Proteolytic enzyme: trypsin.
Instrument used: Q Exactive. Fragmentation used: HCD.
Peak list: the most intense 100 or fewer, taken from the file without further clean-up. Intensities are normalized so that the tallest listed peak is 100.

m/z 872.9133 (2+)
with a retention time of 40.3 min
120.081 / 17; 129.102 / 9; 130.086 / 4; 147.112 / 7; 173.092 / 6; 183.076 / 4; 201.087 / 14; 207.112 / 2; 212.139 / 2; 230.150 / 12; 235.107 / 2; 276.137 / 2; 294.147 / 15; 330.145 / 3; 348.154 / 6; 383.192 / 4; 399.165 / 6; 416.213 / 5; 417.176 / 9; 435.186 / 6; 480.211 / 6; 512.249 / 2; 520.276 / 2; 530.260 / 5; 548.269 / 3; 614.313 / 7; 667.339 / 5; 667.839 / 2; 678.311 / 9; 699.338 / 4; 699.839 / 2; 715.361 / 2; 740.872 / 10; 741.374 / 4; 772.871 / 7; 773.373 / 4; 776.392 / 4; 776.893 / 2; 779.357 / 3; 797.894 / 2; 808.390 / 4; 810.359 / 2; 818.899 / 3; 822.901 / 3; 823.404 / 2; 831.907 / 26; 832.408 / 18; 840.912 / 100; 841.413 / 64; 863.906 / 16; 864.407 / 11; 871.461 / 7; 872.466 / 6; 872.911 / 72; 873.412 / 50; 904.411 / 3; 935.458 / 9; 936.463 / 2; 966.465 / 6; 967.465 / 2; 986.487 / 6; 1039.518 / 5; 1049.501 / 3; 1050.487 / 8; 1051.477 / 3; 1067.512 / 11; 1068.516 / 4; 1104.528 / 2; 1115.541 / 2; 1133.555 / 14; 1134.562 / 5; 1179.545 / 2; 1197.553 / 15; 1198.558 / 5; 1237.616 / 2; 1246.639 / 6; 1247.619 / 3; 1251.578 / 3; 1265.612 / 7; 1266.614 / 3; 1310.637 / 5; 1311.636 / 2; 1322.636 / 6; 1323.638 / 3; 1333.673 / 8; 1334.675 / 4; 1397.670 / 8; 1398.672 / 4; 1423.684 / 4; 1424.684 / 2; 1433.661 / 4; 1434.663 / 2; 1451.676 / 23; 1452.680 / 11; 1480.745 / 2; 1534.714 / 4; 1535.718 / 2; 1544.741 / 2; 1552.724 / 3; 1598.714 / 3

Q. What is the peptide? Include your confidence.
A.
  EAFSLFDRTPTGEM(ox)K - 0.99

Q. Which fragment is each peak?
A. 840.912 is precursor-CH4SO++, 872.911 is precursor++, 841.413 is precursor-CH4SO++ isotope, 873.412 is precursor++ isotope, 1451.676 is b13, 120.081 is immonium F, 863.906 is precursor-H2O++, 294.147 is y2, 1197.553 is y10, 1133.555 is y10-CH4SO, 201.087 is b2, 230.150 is y2-CH4SO, 864.407 is precursor-H2O++ isotope, 1067.512 is b9, 1452.680 is b13 isotope, 740.872 is y13-CH4SO++, 129.102 is y1-H2O, 935.458 is y8, 417.176 is b4-H2O, 678.311 is y6, 1050.487 is y9, 1397.670 is y12, 1333.673 is y12-CH4SO, 871.461 is y8-CH4SO, 147.112 is y1, 1265.612 is b11, 614.313 is y6-CH4SO, 772.871 is y13++, 872.466 is y8-CH4SO isotope, 966.465 is b8, 480.211 is y4, 173.092 is a2, 435.186 is b4, 1322.636 is b12, 986.487 is y9-CH4SO, 1246.639 is y11-CH4SO, 348.154 is b3, 1310.637 is y11, 1039.518 is a9, 416.213 is y4-CH4SO, 667.339 is y12-CH4SO++, 1198.558 is y10 isotope, 530.260 is b5-H2O, 1134.562 is y10-CH4SO isotope, 1433.661 is b13-H2O, 741.374 is y13-CH4SO++ isotope, 1423.684 is a13, 1534.714 is b14-CH4SO, 776.392 is y14-CH4SO++, 808.390 is y14++, 699.338 is y12++, 130.086 is y1-NH3, 773.373 is y13++ isotope, 183.076 is b2-H2O, 1334.675 is y12-CH4SO isotope, 1068.516 is b9 isotope, 1398.672 is y12 isotope, 1266.614 is b11 isotope, 548.269 is b5, 1049.501 is b9-H2O, 330.145 is b3-H2O, 1598.714 is b14, 1323.638 is b12 isotope, 779.357 is y7, 715.361 is y7-CH4SO, 520.276 is a5, 1237.616 is a11, 1480.745 is y13-CH4SO, 776.893 is y14-CH4SO++ isotope, 699.839 is y12++ isotope, 1544.741 is y13, 667.839 is y12-CH4SO++ isotope, 967.465 is b8 isotope, 235.107 is int. FS, 276.137 is y2-H2O, 1179.545 is y10-H2O, 936.463 is y8 isotope, 1424.684 is a13 isotope, 810.359 is b7, 1535.718 is b14-CH4SO isotope, 1434.663 is b13-H2O isotope, 207.112 is int. FS-CO, 1311.636 is y11 isotope

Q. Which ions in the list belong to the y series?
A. y1, y2, y4, y6, y7, y8, y9, y10, y11, y12, y13 and y14.

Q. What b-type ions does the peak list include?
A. b2, b3, b4, b5, b7, b8, b9, b11, b12, b13 and b14.